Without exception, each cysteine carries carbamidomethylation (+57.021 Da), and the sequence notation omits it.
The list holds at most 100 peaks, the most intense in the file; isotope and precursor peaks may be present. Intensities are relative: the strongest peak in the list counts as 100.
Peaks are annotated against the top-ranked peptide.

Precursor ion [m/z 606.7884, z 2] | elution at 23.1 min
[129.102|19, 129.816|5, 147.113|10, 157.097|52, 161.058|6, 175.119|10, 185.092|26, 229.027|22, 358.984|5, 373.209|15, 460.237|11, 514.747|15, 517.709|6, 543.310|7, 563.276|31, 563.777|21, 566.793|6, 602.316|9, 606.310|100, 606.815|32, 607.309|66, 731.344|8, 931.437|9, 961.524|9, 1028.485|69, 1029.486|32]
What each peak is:
m/z 147.11: y1
m/z 373.21: y3
m/z 460.24: y4
m/z 602.32: y6
m/z 931.44: y9
m/z 1028.49: y10
m/z 514.75: y10²⁺
m/z 563.28: y11²⁺
m/z 185.09: b2
m/z 129.10: y1-H2O
m/z 157.10: a2
m/z 563.78: y11²⁺ 13C
m/z 1029.49: y10 13C
Peptide: SPPAEEAASPEK
Confidence: 0.99
Modified residues: none
Elemental formula: C51H81N13O21
Matched intensity: 53%
Cleavages seen: 7 of 11
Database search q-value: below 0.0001
Source protein: Neurofilament heavy polypeptide (NEFH, P12036)
Position in protein: 503-514
Species: Homo sapiens

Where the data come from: Sampled organism(s): Homo sapiens. Recorded for this sample: material: frontal cortex; clinical group: Alzheimer's disease. The peptides result from digestion with trypsin. Fragmentation by HCD; spectra measured on Orbitrap Eclipse.